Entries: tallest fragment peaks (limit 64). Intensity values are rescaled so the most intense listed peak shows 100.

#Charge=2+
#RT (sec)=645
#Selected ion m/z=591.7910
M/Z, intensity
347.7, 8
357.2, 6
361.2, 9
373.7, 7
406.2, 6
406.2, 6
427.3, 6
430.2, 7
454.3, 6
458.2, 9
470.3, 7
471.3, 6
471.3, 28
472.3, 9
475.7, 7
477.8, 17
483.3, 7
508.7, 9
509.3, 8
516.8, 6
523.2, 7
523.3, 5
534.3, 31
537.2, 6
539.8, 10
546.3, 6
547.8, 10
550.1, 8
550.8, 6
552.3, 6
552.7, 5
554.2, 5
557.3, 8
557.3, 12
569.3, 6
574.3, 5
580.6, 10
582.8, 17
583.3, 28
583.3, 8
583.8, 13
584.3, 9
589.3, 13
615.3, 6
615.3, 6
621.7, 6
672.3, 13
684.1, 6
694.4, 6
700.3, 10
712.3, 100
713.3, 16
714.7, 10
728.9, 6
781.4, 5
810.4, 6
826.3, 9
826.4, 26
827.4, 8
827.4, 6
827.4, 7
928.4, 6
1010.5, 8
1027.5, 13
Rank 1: DLKNPSDSAVH
Estimated confidence: 99%
Elemental formula: C49H79N15O19
Bond coverage: 7 of 10
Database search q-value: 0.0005
Observed mass: 1181.567 Da
Cleavage: one end was not made by the enzyme
Order taken from the database: S6-A9
Fragment ions: y(7) at 712.3 | y(10)²⁺ at 534.3 | b(4) at 471.3 | y(8) at 826.4 | parent-H2O²⁺ at 582.8 | y(9)²⁺ at 477.8 | y(7) isotope at 713.3 | b(10) at 1027.5 | b(4) isotope at 472.3 | y(8) isotope at 827.4 | b(10)-NH3 at 1010.5 | y(6) at 615.3 | b(9) at 928.4 | y(7)-H2O at 694.4 | b(4)-NH3 at 454.3 | b(3) at 357.2

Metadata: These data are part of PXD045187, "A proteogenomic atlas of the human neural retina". Organism(s): Homo sapiens. The sample: material: neural retina; clinical group: healthy (no visual impairment). Enzyme used for proteolysis: chymotrypsin. Instrument: timsTOF Pro 2. The fragment scans are low resolution (about ±0.5 m/z).